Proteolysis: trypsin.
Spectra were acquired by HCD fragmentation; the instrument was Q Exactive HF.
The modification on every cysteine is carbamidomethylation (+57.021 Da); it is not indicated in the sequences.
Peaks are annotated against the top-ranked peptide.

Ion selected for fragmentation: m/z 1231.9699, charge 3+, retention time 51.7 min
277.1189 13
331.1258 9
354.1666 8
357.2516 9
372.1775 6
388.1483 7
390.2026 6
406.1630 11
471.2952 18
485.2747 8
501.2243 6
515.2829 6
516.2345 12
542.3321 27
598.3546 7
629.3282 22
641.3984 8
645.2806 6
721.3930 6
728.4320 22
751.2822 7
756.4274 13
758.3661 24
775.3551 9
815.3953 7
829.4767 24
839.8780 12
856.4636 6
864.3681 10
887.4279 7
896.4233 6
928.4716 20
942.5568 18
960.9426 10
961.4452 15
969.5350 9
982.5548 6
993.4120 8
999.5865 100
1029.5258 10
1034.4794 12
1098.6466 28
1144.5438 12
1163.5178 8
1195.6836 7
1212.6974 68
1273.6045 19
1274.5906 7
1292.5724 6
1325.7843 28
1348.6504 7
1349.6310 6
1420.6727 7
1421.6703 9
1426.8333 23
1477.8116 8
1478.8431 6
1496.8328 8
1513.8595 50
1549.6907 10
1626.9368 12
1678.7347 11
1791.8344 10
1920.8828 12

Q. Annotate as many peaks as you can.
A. 357.2516 (y3); 471.2952 (y4); 542.3321 (y5); 641.3984 (y6); 728.4320 (y7); 829.4767 (y8); 942.5568 (y9); 999.5865 (y10); 1098.6466 (y11); 1212.6974 (y12); 1325.7843 (y13); 1426.8333 (y14); 1513.8595 (y15); 1626.9368 (y16); 331.1258 (b3); 388.1483 (b4); 516.2345 (b5); 629.3282 (b6); 758.3661 (b7); 815.3953 (b8); 928.4716 (b9); 1029.5258 (b10); 1144.5438 (b11); 1273.6045 (b12); 1420.6727 (b13); 1549.6907 (b14); 775.3551 (b14²⁺); 1678.7347 (b15); 839.8780 (b15²⁺); 1791.8344 (b16); 896.4233 (b16²⁺); 1920.8828 (b17); 960.9426 (b17²⁺); 1034.4794 (b18²⁺); 982.5548 (y10-NH3); 1195.6836 (y12-NH3); 1496.8328 (y15-NH3); 887.4279 (b16-H2O²⁺); 277.1189 (int(EF)); 354.1666 (int(EEL-H2O)); 372.1775 (int(EEL)); 390.2026 (int(LEF)); 406.1630 (int(EFE)); 501.2243 (int(EELE)); 961.4452 (b17²⁺ 13C); 1421.6703 (b13 13C)

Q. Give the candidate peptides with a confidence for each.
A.
- SNEGKIEGLTDEFEELEFLSTINVGLTSVANLPK	99%

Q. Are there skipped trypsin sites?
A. Number missed: 1, directly after K5.